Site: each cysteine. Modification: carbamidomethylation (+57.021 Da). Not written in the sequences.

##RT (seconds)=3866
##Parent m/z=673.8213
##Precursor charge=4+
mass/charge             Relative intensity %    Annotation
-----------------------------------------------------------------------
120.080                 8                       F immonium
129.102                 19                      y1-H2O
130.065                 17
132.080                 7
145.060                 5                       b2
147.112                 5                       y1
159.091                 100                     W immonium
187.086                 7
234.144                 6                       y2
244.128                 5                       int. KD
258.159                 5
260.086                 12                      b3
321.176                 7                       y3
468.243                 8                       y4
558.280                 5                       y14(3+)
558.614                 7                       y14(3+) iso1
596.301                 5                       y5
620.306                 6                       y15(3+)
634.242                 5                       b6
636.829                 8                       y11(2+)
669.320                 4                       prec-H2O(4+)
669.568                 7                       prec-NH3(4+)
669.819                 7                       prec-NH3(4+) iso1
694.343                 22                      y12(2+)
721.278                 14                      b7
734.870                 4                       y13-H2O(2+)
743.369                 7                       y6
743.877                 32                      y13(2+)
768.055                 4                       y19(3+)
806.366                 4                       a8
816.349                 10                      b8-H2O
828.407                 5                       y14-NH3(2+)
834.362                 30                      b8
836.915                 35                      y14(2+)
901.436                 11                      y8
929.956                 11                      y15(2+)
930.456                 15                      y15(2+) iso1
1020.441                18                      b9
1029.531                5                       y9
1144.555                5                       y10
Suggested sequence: SGDMKDSIWWVDKDKGTFQFSSK
ID confidence: 99%
Monoisotopic mass: 2691.2639 Da | Explained intensity: 93% | Cleavages seen: 19 of 22 | Protein's organism: Homo sapiens | Measured neutral mass: 2691.256 Da

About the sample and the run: Material from Homo sapiens was analysed. Conditions of this sample: extract: whole proteome; method: triplex SILAC (light/medium/heavy), basic reversed-phase fractionation, Q Exactive; silac mix: light lenalidomide 1 uM, medium lenalidomide 10 uM, heavy DMSO; fraction: 17. Proteins were subjected to digestion with trypsin. Fragmented by HCD.